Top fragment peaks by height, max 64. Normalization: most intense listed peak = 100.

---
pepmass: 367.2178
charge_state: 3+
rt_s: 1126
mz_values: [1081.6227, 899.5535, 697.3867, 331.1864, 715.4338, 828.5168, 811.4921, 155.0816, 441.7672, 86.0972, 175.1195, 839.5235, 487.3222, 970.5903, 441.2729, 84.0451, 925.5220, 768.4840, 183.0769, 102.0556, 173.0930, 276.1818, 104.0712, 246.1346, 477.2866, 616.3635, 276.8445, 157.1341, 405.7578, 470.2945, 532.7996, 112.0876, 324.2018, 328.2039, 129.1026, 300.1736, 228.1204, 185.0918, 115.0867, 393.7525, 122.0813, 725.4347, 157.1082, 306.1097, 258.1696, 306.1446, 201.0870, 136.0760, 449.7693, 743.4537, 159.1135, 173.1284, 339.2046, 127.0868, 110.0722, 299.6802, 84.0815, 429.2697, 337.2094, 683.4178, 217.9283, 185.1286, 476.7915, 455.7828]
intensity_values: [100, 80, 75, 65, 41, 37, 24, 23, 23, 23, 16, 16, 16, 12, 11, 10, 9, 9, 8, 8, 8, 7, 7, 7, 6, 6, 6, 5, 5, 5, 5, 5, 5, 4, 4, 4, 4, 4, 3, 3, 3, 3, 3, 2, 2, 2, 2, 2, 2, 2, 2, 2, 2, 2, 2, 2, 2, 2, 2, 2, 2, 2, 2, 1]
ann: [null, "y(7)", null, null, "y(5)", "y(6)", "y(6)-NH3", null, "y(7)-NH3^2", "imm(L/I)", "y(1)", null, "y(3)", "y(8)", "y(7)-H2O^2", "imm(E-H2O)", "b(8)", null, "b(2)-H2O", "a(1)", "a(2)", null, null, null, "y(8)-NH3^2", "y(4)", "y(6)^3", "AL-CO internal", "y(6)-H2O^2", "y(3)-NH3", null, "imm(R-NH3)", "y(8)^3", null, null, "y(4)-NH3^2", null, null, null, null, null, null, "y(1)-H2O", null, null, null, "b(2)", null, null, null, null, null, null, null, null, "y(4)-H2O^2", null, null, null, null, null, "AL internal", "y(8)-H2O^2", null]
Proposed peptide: EAALVERRR
Confidence: 99%
Other possibilities: none found
Elemental formula: C45H82N18O14
Precursor error: +5.2 ppm
Matched intensity: 51%
Backbone bonds with an ion: 7 of 8
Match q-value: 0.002
Taxon: Homo sapiens

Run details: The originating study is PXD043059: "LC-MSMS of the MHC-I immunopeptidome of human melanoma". The sample derives from Homo sapiens. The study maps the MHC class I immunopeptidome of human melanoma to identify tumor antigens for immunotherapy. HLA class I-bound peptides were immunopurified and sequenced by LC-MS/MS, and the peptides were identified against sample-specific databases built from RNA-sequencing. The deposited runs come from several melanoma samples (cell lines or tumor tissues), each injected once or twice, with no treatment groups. Sample conditions: extract: MHC class I immunoprecipitated peptides. These are peptides measured without any protease digest. Spectra from orbitrap.